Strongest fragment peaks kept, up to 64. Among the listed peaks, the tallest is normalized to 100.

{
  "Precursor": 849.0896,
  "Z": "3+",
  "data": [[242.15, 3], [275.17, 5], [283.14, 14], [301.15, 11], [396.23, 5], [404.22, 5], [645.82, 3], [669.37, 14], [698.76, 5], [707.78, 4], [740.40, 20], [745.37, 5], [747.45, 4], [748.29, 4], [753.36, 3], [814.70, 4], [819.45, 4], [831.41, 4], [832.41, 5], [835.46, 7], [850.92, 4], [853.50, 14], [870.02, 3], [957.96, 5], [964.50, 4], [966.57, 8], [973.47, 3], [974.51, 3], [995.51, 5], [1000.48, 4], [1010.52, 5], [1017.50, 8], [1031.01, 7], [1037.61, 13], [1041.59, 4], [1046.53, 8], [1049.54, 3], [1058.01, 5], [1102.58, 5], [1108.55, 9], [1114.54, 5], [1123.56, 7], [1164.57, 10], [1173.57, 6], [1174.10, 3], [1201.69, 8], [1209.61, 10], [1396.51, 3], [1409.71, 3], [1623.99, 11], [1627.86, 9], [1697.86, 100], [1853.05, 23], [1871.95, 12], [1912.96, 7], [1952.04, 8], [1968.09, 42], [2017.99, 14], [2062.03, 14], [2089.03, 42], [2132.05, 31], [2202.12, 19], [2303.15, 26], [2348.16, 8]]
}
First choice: AQTIAFEDFITYKGEQGAK(+43.01)EAGK
Assignment confidence: 0.30
Other possibilities: another sequence or form (0.70)
Observed mass: 2544.247 Da
Fragment annotation: 275.17 y3, 283.14 b3-H2O, 301.15 b3, 396.23 b4-H2O, 404.22 y4, 645.82 y12-H2O²⁺, 1000.48 y10-NH3, 1017.50 y10, 1031.01 y18²⁺, 1058.01 y19-NH3²⁺, 1164.57 y21-H2O²⁺, 1409.71 y13, 2132.05 y19

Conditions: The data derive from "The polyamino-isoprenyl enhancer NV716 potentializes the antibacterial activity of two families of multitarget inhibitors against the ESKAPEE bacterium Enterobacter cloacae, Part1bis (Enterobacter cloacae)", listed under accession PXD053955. Sample: Enterobacter cloacae. Cleaved with trypsin. Instrument | Q Exactive Plus. Fragment peaks have been charge-reduced to 1+ wherever their charge could be determined.